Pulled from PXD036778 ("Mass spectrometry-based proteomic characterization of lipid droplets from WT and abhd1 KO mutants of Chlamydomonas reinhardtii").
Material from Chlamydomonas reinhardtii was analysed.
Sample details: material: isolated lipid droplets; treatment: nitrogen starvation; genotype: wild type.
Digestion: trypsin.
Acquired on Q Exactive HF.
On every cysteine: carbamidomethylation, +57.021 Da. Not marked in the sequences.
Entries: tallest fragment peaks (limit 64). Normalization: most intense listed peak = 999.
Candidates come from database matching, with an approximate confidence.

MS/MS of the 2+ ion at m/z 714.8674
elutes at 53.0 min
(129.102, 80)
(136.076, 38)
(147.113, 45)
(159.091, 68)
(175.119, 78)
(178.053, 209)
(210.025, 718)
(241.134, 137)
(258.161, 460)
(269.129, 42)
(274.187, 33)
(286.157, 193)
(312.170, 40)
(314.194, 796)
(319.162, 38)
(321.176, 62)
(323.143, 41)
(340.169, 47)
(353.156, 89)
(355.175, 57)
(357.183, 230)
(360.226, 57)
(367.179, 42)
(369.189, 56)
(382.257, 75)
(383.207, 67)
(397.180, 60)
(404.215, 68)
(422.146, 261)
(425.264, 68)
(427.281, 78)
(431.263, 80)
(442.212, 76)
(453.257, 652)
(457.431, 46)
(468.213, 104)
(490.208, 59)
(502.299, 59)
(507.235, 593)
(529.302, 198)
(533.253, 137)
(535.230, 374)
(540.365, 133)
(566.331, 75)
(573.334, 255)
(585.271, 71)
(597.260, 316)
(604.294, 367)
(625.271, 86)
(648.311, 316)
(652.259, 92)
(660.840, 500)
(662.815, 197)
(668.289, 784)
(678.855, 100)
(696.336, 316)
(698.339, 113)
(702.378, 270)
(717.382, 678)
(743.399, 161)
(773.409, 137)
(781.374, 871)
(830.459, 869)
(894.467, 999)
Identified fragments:
147.113	y1+ +K
360.226	y4+ +AAA
431.263	y5+ +A
502.299	y6+ +A
573.334	y7+ +A
702.378	y8+ +E
773.409	y9+ +A
286.157	b2+ +WV
129.102	y1-H2O+
258.161	a2+
159.091	W immonium
Proposed sequence: WVAANNAEAAAAAAK, good, 90%
PTMs: none
Monoisotopic mass: 1427.7157 Da
Precursor mass error: +3.2 ppm
Matched intensity: 12%
Bonds covered: 8 of 14
Residues the ladder does not order: W1-V2, A3-N6